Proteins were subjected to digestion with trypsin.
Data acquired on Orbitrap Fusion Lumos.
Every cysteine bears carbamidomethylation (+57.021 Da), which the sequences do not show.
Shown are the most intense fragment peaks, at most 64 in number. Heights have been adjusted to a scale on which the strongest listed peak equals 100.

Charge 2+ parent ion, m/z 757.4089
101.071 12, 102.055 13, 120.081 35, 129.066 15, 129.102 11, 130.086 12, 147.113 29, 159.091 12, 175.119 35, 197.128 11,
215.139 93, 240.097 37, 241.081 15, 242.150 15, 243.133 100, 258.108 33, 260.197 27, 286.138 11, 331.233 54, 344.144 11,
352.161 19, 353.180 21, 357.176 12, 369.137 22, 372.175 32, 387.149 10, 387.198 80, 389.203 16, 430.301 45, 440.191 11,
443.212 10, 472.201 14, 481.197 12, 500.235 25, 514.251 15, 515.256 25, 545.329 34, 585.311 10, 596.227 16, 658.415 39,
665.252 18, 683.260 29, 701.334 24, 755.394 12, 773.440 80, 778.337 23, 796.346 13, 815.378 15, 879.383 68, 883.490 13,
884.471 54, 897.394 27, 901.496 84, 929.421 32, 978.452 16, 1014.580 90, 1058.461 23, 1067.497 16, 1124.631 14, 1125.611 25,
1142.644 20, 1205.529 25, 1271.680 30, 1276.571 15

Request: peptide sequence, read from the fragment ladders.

The neutral mass is 1512.803 Da for the 2+ precursor at m/z 757.4089.

y series, read from the C-terminus, starting from water plus a proton (19.018):
y1 147.113: +128.095 = K
y2 260.197: +113.084 = L/I
y3 331.233: +71.036 = A
y4 430.301: +99.068 = V
y5 545.329: +115.028 = D
y6 658.415: +113.086 = L/I
y7 773.440: +115.025 = D
y8 901.496: +128.056 = Q
y9 1014.580: +113.084 = L/I
y10 1142.644: +128.064 = Q
y11 1271.680: +129.036 = E
Subtract the last y ion from the whole peptide (MH+): 242.13 = tentatively E + L/I, or K + N, order unknown

b ladder, read from the N-terminal end, beginning with a proton (1.007):
b2 243.133: +242.126 = tentatively E + L/I, or K + N, order unknown
b3 372.175: +129.042 = E
b4 500.235: +128.060 = Q

These singly charged ions give only part of the sequence: <242.126>EQLQDLDVALK. L stands for leucine or isoleucine, which have the same mass.

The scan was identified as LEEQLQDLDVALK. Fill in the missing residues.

The gap of 242.126 is LE, calculated 242.127.
Its calculated mass is 1512.804 Da, and the precursor gives 1512.803.

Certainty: 99%
Peaks accounted for: 101.071 immonium Q | 102.055 immonium E | 129.102 y1-H2O | 130.086 y1-NH3 | 147.113 y1 | 215.139 a2 | 240.097 EQ-H2O internal | 242.150 QL internal | 243.133 b2 | 258.108 EQ internal | 260.197 y2 | 286.138 DVA internal | 331.233 y3 | 344.144 DLD internal | 357.176 LQD internal | 369.137 EEQ-H2O internal | 372.175 b3 | 387.149 EEQ internal | 430.301 y4 | 443.212 DLDV internal | 472.201 QDLD internal | 500.235 b4 | 545.329 y5 | 658.415 y6 | 773.440 y7 | 883.490 y8-H2O | 884.471 y8-NH3 | 901.496 y8 | 1014.580 y9 | 1067.497 b9-NH3 | 1124.631 y10-H2O | 1125.611 y10-NH3 | 1142.644 y10 | 1271.680 y11